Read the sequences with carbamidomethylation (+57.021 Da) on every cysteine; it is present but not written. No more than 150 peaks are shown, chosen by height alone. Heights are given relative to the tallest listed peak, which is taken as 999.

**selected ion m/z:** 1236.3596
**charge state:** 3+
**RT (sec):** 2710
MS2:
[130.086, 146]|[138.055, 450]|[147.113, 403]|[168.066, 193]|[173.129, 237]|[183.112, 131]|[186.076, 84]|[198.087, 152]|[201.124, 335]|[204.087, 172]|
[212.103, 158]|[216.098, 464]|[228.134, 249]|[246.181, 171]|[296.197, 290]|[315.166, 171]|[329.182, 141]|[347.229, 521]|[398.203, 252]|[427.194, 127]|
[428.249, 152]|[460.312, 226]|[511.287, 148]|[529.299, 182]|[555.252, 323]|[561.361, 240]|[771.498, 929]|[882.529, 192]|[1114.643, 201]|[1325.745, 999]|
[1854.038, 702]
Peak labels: none made
Peptide candidates: unidentified
Observed mass: 3706.057 Da

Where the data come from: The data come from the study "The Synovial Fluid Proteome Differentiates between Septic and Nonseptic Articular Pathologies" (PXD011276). Species sampled: Equus caballus. Experimental condition: material: synovial fluid; health: osteoarthritis; extract: ProteoMiner low-abundance protein enrichment, on-bead tryptic digest. Proteins were digested with trypsin. Analysis was carried out on Q Exactive.